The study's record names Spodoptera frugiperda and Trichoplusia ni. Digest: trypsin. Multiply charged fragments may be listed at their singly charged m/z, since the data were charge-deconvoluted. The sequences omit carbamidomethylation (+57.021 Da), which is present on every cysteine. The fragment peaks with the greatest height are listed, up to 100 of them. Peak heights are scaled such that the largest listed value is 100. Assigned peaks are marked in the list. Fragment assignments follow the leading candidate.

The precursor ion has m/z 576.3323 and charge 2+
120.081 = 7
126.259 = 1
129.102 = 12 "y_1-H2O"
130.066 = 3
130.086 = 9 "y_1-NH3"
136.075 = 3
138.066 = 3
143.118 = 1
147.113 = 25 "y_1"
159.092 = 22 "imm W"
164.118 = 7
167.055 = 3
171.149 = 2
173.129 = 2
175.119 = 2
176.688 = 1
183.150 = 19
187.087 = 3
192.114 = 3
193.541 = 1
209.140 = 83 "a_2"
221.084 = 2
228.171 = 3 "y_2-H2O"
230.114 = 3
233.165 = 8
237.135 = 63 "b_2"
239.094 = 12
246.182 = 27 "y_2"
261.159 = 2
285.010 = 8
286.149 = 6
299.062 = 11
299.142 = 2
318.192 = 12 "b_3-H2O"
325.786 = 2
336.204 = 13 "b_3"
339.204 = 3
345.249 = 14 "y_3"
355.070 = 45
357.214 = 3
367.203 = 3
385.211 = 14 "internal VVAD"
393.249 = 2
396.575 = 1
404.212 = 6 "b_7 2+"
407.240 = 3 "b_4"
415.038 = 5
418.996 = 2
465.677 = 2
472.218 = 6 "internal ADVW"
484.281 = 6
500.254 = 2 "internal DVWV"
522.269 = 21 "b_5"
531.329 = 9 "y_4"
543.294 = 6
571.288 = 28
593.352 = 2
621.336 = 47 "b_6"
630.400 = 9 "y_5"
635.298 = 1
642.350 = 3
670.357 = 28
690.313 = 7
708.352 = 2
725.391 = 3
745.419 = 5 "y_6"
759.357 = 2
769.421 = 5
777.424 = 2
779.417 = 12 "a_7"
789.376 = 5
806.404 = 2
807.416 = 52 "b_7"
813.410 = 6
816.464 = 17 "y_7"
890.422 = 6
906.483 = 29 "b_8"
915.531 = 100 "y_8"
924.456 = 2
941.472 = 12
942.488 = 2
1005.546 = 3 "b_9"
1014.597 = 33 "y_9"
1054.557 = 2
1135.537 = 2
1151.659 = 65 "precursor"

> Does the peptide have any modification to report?
Modifications to report: none.

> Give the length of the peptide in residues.
It has 10 residues.

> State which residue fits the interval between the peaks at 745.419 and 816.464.
The peaks are 71.045 apart, matching alanine (A) with residue mass 71.037.

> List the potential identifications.
HVVADVWVVK
Confidence in the match: very strong, 99%

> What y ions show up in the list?
y1, y2, y3, y4, y5, y6, y7, y8 and y9.

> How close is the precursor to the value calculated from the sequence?
The calculated m/z equals 576.3322; accordingly, the error equals +0.1 ppm.

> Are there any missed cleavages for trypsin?
No missed sites.